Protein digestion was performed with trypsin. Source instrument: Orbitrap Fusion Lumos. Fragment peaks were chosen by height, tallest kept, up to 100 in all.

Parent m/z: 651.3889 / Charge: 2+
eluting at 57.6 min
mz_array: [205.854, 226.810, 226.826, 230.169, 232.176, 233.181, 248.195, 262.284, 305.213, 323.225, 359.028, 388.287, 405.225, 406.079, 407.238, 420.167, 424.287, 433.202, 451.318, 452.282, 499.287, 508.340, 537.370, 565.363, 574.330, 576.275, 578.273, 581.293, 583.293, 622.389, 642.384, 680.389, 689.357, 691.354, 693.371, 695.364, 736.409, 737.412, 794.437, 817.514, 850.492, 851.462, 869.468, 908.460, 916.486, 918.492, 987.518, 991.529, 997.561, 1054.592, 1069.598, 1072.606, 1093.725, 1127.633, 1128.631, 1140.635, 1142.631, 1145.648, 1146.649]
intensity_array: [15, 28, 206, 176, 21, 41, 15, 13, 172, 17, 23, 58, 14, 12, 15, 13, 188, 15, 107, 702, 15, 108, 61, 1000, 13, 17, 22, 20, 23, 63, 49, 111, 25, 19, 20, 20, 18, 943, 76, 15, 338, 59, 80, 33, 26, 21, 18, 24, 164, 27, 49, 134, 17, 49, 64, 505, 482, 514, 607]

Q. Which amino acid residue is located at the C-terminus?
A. Residue: lysine (K).

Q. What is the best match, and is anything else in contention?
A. (+304.21)-FIGDGGK(+304.21)
Estimated confidence: 99%
Next best: none in contention

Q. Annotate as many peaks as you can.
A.
tag ion 305.21
a1 424.29
y1 451.32
b1 452.28
y2 508.34
a2 537.37
b2 565.36
b3 622.39
parent-H2O^2 642.38
y4 680.39
b4 737.41
b5 794.44
y6 850.49
b6 851.46

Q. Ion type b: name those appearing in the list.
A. b1, b2, b3, b4, b5 and b6.

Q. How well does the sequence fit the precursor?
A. Taking 651.3891 as the calculated m/z, the error equals -0.3 ppm.

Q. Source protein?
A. Small ribosomal subunit protein bS18 (rpsR, Q6MPB8), residues 30 to 36.